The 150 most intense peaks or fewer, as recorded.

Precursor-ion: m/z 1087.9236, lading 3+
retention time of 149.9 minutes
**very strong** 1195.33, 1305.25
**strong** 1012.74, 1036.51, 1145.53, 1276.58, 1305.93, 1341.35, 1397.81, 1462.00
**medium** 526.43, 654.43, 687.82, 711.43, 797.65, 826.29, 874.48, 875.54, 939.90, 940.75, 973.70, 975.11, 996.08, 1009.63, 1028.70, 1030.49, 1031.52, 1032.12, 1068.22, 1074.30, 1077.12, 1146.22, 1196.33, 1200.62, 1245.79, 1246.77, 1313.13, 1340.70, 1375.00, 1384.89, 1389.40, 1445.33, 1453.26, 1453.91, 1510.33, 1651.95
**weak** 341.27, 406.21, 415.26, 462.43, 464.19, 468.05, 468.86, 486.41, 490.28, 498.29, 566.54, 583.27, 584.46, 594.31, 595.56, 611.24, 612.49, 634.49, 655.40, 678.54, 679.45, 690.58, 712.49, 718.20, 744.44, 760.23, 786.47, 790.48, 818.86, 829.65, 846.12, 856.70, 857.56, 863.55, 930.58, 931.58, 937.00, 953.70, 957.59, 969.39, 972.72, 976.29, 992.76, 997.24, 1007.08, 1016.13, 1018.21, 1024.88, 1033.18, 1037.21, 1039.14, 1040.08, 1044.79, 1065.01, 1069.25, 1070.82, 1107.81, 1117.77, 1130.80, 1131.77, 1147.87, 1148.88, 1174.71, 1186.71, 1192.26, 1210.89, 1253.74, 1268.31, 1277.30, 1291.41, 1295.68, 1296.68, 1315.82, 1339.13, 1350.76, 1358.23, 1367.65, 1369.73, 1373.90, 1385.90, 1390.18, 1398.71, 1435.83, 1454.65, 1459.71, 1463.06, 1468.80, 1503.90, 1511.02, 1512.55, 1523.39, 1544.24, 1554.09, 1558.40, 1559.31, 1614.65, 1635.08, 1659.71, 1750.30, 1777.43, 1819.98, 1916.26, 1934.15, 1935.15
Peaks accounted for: 486.41 (y4), 1245.79 (y11), 1373.90 (y12), 939.90 (y17^2), 996.08 (y18^2), 1145.53 (y21^2), 1276.58 (y23^2), 1340.70 (y25^2), 341.27 (b3), 583.27 (b5), 654.43 (b6), 711.43 (b7), 874.48 (b8), 973.70 (b9), 1200.62 (b11), 1384.89 (b13), 1453.26 (b27^2), 1558.40 (b29^2), 1253.74 (b12-H2O), 826.29 (y15^2 or b16-H2O^2), 655.40 (b6 iso1), 712.49 (b7 iso1), 1246.77 (y11 iso1), 1385.90 (b13 iso1)
Shortlist:
1. [Carbamyl]-LALQNAGYVINAIQVGGYKPSTVIDFEIPK, probability 90%
PTMs: carbamylation on the N-terminus
Molecular formula: C150H237N37O44
Calculated mass: 3260.7445 Da
Precursor error: +1.4 ppm
Intensity explained: 24%
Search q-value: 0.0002
Stretches of unproven order: L1-L3, Q4-N5, I10-N11, Q14-Y18, P20-F26, I28-P29

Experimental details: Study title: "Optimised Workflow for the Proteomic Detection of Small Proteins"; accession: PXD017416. The material is from Bacillus subtilis subsp. subtilis str. 168. The peptides result from digestion with trypsin. Fragmentation: CID. Fragment masses are of low resolution, good to about 0.5 m/z.